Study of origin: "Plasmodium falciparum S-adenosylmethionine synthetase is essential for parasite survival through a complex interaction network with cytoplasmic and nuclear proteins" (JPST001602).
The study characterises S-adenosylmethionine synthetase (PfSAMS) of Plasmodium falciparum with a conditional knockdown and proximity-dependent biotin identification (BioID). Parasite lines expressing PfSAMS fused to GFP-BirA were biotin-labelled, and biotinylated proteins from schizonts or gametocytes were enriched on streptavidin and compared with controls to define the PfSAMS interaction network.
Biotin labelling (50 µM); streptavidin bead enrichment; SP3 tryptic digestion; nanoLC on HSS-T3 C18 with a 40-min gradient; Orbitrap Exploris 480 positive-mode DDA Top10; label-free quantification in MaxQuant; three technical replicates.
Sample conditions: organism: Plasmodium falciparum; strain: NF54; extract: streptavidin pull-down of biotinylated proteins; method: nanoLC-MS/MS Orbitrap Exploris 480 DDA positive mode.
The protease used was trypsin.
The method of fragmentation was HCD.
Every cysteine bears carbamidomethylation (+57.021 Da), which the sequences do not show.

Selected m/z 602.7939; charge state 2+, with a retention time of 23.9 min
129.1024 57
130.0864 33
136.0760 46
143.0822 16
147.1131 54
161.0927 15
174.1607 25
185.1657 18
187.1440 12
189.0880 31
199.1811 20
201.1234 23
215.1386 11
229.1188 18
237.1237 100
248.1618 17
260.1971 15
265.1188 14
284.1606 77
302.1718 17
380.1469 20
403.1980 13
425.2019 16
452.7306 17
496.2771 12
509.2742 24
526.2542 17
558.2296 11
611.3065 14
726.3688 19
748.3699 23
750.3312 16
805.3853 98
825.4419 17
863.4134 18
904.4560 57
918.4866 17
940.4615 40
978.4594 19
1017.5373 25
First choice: TYDVSITYDK - 0.99
Modifications: none; Theoretical neutral mass: 1203.5659 Da; Explained intensity: 47%; Bonds covered: 6 of 9; Observed mass: 1203.573 Da; Order not shown by the fragments: T1-Y2, S5-I6, Y8-D9
Marked peaks: {"129.10": "y1-H2O", "130.09": "y1-NH3", "136.08": "Y immonium", "147.11": "y1", "237.12": "a2", "265.12": "b2", "284.16": "int. SIT-H2O", "302.17": "int. SIT", "380.15": "b3", "425.20": "y3", "526.25": "y4", "726.37": "y6", "825.44": "y7", "940.46": "y8"}